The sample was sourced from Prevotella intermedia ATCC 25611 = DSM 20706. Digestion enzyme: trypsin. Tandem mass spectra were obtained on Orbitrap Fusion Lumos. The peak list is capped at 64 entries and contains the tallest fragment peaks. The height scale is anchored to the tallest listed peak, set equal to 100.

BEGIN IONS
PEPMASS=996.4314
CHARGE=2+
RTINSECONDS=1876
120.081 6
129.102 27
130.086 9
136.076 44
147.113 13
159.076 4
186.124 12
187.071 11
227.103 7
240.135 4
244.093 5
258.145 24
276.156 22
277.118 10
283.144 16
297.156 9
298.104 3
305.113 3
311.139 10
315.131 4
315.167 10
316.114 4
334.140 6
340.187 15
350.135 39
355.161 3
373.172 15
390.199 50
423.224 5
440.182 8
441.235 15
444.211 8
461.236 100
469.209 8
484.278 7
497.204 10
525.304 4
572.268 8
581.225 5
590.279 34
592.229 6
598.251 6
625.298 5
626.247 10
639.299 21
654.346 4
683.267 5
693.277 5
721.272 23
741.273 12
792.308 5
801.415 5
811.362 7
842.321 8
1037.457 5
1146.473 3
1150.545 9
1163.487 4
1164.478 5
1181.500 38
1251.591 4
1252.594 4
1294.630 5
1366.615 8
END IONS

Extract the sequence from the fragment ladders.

Taking the precursor at m/z 996.4314 with its charge of 2+, we get a neutral mass of 1990.848 Da.

The y ladder begins at 19.018 (water plus a proton) and is read from the C-terminus:
y1 147.113: +128.095 = K
y2 276.156: +129.043 = E
y3 390.199: +114.043 = N
y4 461.236: +71.037 = A
y5 590.279: +129.043 = E
y6 741.273: +150.994 = C(+47.98)
y7 842.321: +101.048 = T
y 1181.500: +339.179 = unidentified residues
y 1366.615: +185.115 = a gap, perhaps G + K
Delta mass, final y ion to intact peptide (MH+): 625.24 = unidentified residues

Take a proton (1.007) as the start and read the b series from the N-terminus:
b 187.071: +186.064 = a gap, perhaps W, or A + D, or E + G
b 350.135: +163.064 = Y
b 497.204: +147.069 = F
b 626.247: +129.043 = E
b 683.267: +57.020 = G
b 811.362: +128.095 = K
b 1037.457: +226.095 = a gap, perhaps E + P
b 1150.545: +113.088 = L/I
b 1251.591: +101.046 = T

From these steps alone: (186.064 Da)YFEGK(226.095 Da)LTC(triox)EANEK. Any L could be I.

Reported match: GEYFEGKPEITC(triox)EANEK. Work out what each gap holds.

GE accounts for the 186.064 gap (calc. 186.064).
PE accounts for the 226.095 gap (calc. 226.095).
Total: 1990.847 Da calculated, 1990.848 Da from the precursor.

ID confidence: 0.90
Identified fragments:
y1	147.113
y2	276.156
y3	390.199
y4	461.236
y5	590.279
y6	741.273
y7	842.321
y10	1181.500
y12	1366.615
b2	187.071
b3	350.135
b4	497.204
b5	626.247
b6	683.267
b7	811.362
b9	1037.457
b10	1150.545
b11	1251.591
y1-H2O	129.102
y1-NH3	130.086
y2-H2O	258.145
y3-NH3	373.172
y4-NH3	444.211
y5-H2O	572.268
y10-H2O	1163.487
y10-NH3	1164.478
b12-NH3++	693.277
a2	159.076
a4	469.209
a5	598.251
internal-GK	186.124
internal-PE	227.103
internal-NE	244.093
internal-FE	277.118
internal-YF-CO	283.144
internal-EGK-H2O	297.156
internal-YF	311.139
internal-EAN	315.131
internal-EGK	315.167
internal-FEG	334.140
internal-PEI	340.187
internal-EYF	440.182
internal-PEIT	441.235
internal-PEITC(triox)	592.229
internal-PEITC(triox)E	721.272
imm. F	120.081
imm. Y	136.076
b11 iso1	1252.594